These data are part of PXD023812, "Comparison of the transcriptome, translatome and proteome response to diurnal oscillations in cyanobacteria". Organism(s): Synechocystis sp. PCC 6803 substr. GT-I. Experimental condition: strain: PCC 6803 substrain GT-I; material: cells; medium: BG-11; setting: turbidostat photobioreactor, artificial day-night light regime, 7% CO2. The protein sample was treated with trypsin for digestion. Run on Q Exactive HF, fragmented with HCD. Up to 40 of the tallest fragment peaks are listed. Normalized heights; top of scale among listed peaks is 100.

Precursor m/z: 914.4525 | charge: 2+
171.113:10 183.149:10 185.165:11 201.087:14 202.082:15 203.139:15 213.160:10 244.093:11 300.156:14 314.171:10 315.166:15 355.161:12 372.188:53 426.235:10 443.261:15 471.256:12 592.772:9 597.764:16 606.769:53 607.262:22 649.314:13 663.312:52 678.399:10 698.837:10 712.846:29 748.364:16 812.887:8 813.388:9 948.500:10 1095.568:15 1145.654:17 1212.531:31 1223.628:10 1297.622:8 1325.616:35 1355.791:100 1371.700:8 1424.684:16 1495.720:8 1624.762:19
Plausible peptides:
1. LVN(+0.98)EFQ(+0.98)FDLISSGGTAK [uncertain, 55%]
2. LVN(+0.98)EFQFDLISSGGTAK as its M+1 isotope [outside chance, 5%]
Interpreted peaks for the leading candidate: 185.165 a2, 213.160 b2, 948.500 y10, 1095.568 y11, 1371.700 y13